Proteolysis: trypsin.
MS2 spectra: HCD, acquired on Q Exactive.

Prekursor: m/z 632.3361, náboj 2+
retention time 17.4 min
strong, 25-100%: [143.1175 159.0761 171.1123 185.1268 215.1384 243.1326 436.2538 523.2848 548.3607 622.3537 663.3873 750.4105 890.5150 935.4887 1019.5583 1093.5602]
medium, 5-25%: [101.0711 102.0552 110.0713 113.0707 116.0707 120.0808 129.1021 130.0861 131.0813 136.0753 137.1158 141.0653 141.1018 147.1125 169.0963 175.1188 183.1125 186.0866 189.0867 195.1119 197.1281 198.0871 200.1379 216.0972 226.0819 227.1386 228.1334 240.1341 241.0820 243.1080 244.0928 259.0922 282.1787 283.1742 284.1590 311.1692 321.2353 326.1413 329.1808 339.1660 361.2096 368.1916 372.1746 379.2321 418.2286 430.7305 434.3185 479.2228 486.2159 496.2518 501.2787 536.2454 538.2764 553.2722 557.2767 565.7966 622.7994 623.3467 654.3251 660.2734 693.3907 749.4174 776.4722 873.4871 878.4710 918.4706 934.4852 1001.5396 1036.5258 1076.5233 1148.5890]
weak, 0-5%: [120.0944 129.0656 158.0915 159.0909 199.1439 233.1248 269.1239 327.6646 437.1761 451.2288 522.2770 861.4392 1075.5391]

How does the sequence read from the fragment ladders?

Precursor m/z = 632.3361, charge = 2+, neutral mass = 1262.658 Da.

y-ion series, C-terminus onward, starting at 19.018 (water plus a proton):
y1 185.1268: +166.1090 = R(+10.01)
y2 282.1787: +97.0519 = P
y3 379.2321: +97.0534 = P
y4 436.2538: +57.0217 = G
y5 523.2848: +87.0310 = S
y6 622.3537: +99.0689 = V
y7 693.3907: +71.0370 = A
y8 750.4105: +57.0198 = G
y9 878.4710: +128.0605 = Q
y10 935.4887: +57.0177 = G
y12 1093.5602: +158.0715 = a mass that would fit A + S, or G + T
Gap from the last y ion to MH+: 170.10 = a mass that would fit A + V, or G + L/I

b ladder from the N-terminus, baseline proton = 1.007:
b2 171.1123: +170.1050 = a mass that would fit A + V, or G + L/I
b3 228.1334: +57.0211 = G
b4 329.1808: +101.0474 = T

These singly charged ions give only part of the sequence: (170.1050 Da)GTGQGAVSGPPR(+10.01).

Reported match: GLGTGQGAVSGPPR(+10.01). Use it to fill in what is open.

The gap of 170.1050 is GL, calculated 170.106.
Calculated mass 1262.661 Da; observed 1262.658 Da.

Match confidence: 99%
Peak identities: {"immonium Q": 101.07, "int. GA": 129.07, "int. GT-CO": 131.08, "int. GT-H2O": 141.07, "a2": 143.12, "int. GQ-CO": 158.09, "int. GT": 159.08, "b2": 171.11, "y1": 185.13, "int. GQ": 186.09, "int. PP": 195.11, "int. GTG-H2O": 198.09, "a3": 200.14, "int. GTG": 216.10, "b3": 228.13, "int. GQG": 243.11, "y2": 282.18, "b4-H2O": 311.17, "b4": 329.18, "int. SGPP": 339.17, "b5-H2O": 368.19, "y3": 379.23, "y9-H2O²⁺": 430.73, "y4": 436.25, "b6-H2O": 496.25, "y5": 523.28, "y12-H2O²⁺": 538.28, "b7-H2O": 553.27, "y6": 622.35, "y7": 693.39, "y8": 750.41, "y9-NH3": 861.44, "y9": 878.47, "y10-NH3": 918.47, "y10": 935.49, "y12-H2O": 1075.54, "y12-NH3": 1076.52, "y12": 1093.56}